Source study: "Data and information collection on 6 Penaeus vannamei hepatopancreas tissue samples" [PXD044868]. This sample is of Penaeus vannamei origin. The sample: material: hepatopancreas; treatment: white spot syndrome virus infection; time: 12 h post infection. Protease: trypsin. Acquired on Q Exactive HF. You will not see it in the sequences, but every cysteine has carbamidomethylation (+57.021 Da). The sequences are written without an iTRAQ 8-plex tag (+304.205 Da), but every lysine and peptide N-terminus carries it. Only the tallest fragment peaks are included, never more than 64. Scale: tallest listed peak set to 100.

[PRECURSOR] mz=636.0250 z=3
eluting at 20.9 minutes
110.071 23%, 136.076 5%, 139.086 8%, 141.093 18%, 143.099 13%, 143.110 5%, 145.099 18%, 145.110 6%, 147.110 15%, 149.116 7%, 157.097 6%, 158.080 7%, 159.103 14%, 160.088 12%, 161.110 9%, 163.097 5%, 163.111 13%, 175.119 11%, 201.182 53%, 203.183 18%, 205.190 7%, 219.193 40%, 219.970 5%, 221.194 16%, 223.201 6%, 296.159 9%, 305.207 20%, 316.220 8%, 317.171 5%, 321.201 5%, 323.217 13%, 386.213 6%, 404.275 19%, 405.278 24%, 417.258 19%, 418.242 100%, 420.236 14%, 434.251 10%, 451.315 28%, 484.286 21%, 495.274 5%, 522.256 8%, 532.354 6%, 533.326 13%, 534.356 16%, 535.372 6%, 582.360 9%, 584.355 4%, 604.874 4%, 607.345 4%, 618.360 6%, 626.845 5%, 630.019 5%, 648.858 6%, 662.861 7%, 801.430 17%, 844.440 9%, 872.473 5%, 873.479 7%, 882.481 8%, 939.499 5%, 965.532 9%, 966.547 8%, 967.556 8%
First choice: DKDYGHMK - very likely, 95%
Modifications: only the fixed ones
Chemical formula: C63[13C]21H136N21[15N]3O23S
Theoretical neutral mass: 1905.0546 Da
Mass error: -0.8 ppm
Bonds covered: 4 of 7
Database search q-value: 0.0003
Protein match: Protein phosphatase inhibitor 2 (C7M84_001473, A0A3R7ML93)
Residues: 46-53
Fragment ions: 451.315 -> y1; 110.071 -> Imm-H; 484.286 -> b3++; 420.236 -> b1; 582.360 -> y2; 967.556 -> b3; 662.861 -> b6++; 939.499 -> y5; 630.019 -> precursor-H2O+++; 136.076 -> Imm-Y